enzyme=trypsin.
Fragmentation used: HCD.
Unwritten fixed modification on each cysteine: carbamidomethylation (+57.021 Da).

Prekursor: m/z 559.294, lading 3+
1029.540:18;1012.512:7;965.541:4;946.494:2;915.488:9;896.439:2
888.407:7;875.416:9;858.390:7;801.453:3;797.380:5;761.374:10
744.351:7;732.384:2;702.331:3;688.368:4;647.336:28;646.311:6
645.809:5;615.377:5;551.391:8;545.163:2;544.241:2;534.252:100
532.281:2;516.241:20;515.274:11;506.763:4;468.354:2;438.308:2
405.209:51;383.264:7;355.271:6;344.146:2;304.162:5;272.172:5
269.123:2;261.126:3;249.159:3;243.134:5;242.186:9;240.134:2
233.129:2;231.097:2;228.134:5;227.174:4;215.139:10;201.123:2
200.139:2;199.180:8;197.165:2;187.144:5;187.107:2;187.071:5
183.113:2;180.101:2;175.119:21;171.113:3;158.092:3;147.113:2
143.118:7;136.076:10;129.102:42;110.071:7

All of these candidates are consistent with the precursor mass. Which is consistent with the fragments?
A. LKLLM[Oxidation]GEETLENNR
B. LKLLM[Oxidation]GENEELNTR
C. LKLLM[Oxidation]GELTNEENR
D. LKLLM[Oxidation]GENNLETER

D fits best.

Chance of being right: 98%
Ion assignments: 534.252 = y4+, 405.209 = y3+, 647.336 = y5+, 175.119 = y1+, 516.241 = y4-H2O+, 1029.540 = b9+, 515.274 = b9++, 761.374 = y6+, 215.139 = int LE-CO, 915.488 = b8+, 242.186 = b2+, 875.416 = y7+, 551.391 = b5-CH4SO+, 199.180 = int LL-CO, 858.390 = y7-NH3+, 1012.512 = b9-NH3+, 744.351 = y6-NH3+, 355.271 = b3+, 304.162 = y2+, 243.134 = int LE, 228.134 = int NL, 187.071 = int GE, 506.763 = b9-NH3++, 227.174 = int LL, 965.541 = b9-CH4SO+, 158.092 = y1-NH3+, 261.126 = int LM[Oxidation], 801.453 = b7+, 231.097 = int ET, 468.354 = b4+, 200.139 = int NL-CO